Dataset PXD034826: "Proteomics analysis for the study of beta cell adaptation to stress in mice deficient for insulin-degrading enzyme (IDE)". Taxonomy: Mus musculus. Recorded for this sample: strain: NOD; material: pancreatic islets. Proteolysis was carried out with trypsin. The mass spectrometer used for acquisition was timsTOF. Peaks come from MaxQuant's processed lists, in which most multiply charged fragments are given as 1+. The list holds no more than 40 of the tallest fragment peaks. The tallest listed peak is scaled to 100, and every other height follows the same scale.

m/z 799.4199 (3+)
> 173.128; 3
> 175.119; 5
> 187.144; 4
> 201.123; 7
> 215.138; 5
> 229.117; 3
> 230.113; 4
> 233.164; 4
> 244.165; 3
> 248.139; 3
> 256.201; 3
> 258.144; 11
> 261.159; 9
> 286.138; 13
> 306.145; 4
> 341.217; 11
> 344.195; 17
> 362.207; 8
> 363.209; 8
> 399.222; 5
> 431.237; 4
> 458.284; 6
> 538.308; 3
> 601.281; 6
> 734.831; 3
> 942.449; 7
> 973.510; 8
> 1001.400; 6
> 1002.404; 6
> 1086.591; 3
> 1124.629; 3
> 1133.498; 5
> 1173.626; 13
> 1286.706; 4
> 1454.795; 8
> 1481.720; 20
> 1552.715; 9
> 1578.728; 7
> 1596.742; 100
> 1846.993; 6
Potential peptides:
1) (cam)-VELSDVQNPAISITDNVLHFK, 0.35
Precursor neutral mass: 2395.238 Da
Fragment matches: b2 = 286.138 | y10 = 1173.626 | a2 = 258.144 | y13 = 1454.795 | y8 = 973.510 | b8 = 942.449 | b5 = 601.281 | b3 = 399.222 | y11 = 1286.706 | y3 = 431.237 | y9 = 1086.591